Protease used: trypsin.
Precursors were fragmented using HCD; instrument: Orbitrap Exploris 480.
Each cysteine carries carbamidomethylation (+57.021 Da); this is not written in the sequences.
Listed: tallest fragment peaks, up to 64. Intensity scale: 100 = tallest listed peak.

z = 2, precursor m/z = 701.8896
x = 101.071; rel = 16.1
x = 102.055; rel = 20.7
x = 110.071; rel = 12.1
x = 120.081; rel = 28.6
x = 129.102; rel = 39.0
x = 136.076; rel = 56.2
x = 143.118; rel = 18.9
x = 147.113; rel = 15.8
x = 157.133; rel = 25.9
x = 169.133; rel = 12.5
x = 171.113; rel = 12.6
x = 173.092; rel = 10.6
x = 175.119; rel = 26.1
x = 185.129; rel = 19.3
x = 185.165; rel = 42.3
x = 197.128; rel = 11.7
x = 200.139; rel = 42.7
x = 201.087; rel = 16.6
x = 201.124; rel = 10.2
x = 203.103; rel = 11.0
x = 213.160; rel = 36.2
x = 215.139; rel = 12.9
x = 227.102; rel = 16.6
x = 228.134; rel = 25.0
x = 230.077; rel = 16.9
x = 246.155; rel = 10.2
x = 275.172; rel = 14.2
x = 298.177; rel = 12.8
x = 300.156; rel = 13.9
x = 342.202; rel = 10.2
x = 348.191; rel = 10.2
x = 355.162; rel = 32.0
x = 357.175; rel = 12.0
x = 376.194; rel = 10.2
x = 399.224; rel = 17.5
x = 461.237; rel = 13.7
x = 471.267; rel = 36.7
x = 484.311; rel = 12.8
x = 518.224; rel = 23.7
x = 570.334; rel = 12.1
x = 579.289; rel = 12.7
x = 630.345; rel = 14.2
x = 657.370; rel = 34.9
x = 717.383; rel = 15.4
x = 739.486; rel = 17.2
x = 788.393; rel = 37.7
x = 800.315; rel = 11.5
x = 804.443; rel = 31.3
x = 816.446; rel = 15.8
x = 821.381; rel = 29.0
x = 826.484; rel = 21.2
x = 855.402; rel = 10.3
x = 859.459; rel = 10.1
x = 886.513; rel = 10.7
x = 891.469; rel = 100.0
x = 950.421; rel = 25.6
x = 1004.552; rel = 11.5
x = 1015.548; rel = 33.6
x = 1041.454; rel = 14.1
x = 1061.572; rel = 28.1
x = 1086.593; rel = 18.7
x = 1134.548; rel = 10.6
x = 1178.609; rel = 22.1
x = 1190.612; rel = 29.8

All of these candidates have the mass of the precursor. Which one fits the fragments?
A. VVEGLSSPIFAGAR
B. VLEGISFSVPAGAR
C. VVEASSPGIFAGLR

(B)

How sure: secure
Labelled peaks: 175.119 = y1, 246.155 = y2, 471.267 = y5, 570.334 = y6, 657.370 = y7, 804.443 = y8, 891.469 = y9, 1004.552 = y10, 1061.572 = y11, 1190.612 = y12, 213.160 = b2, 342.202 = b3, 399.224 = b4, 185.165 = a2, 300.156 = LEG internal, 348.191 = ISF internal, 102.055 = immonium E, 120.081 = immonium F